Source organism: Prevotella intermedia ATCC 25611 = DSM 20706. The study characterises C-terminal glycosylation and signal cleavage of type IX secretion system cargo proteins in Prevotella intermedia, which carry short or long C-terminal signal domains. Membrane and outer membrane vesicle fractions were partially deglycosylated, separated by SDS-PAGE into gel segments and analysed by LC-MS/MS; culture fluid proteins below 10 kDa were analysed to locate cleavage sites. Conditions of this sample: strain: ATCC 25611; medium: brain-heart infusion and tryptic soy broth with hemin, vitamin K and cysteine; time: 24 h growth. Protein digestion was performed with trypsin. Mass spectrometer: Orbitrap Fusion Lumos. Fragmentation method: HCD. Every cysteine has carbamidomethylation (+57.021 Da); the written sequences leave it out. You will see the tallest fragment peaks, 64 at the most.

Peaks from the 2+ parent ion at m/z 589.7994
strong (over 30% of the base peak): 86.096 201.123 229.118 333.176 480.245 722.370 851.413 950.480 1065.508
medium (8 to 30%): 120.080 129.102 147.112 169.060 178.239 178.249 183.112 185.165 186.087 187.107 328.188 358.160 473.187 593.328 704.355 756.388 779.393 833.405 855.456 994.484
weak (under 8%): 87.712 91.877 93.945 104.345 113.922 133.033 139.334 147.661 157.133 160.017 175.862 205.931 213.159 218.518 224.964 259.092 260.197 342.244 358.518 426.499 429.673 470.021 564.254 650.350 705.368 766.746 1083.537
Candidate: LDVEELFGEK
Reliability: 99%
Modifications: none; Precursor mass error: -2.1 ppm; Observed mass: 1177.584 Da; Specificity: one end was not made by the enzyme
Peak annotations: imm. L/I at 86.10; imm. F at 120.08; y1-H2O at 129.10; y1 at 147.11; a2 at 201.12; b2 at 229.12; internal EE at 259.09; b3 at 328.19; y3 at 333.18; internal VEE at 358.16; internal DVEE at 473.19; y4 at 480.25; y5 at 593.33; y6-H2O at 704.36; y6 at 722.37; y7-H2O at 833.41; y7 at 851.41; y8 at 950.48; y9 at 1065.51